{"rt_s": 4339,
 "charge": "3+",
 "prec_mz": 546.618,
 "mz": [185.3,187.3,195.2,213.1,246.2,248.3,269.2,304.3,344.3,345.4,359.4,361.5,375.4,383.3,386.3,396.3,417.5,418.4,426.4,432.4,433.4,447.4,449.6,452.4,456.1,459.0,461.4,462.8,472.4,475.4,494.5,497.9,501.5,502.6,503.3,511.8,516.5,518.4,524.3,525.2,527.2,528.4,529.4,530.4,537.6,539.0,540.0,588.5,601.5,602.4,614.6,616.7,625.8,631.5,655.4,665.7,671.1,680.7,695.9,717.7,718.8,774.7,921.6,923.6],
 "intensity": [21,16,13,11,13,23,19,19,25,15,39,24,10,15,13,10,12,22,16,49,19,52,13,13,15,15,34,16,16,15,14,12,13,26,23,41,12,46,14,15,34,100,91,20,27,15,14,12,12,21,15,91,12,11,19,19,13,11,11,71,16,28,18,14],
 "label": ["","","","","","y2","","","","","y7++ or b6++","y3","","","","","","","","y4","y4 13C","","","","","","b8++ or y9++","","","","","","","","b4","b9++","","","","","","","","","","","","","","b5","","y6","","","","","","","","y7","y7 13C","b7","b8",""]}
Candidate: YAHMVN[Deamidated]GFTALALTK, probability 0.95
Calculated monoisotopic mass: 1636.8283 Da; Intensity explained: 33%; Bonds covered: 8 of 14; Order not shown by the fragments: Y1-M4, N6-G7, A10-L11, T14-K15

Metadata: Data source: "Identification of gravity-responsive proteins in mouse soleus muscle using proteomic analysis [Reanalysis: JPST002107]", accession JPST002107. The sample under study is from Mus musculus. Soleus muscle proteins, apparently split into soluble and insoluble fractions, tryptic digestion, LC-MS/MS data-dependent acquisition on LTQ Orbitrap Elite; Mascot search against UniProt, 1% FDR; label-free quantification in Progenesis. Digest: trypsin. How were the spectra acquired? On LTQ Orbitrap Elite, using CID. Expect fragment mass errors of up to 0.5 m/z.